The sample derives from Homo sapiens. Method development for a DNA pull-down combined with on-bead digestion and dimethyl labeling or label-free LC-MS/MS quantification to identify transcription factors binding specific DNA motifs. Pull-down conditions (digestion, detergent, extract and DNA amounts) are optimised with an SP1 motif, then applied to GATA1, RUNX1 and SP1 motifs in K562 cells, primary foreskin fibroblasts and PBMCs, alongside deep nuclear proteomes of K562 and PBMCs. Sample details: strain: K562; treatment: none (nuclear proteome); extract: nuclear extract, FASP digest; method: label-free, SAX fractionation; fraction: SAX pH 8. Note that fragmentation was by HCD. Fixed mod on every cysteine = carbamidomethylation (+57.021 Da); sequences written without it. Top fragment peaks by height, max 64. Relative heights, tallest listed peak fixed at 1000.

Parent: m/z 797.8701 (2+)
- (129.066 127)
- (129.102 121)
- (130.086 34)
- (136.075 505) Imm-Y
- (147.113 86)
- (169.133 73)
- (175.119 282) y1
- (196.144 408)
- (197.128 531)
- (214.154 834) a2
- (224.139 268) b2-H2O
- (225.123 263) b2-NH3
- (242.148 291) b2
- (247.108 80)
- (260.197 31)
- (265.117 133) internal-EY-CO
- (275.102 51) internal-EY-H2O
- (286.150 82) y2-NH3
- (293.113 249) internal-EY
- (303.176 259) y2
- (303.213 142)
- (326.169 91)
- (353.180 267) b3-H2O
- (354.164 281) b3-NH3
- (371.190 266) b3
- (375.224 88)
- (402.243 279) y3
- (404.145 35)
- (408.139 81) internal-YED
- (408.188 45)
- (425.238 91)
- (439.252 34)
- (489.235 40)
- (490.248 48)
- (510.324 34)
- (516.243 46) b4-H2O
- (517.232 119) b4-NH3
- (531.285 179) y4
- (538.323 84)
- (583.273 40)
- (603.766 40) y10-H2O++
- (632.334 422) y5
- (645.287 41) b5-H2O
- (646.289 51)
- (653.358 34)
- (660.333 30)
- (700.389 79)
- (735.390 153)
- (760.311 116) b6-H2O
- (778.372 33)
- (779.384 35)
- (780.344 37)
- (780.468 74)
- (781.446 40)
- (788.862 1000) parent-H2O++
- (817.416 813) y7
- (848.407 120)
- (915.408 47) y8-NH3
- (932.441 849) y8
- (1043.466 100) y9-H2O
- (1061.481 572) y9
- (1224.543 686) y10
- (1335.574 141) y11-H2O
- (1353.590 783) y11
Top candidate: QIEYEDGQTEVQR, probability 0.99
Bonds covered: 10 of 12; From protein: Ribosomal biogenesis protein LAS1L (LAS1L, Q9Y4W2); Observed mass: 1593.726 Da; Order not shown by the fragments: Q1-I2, G7-Q8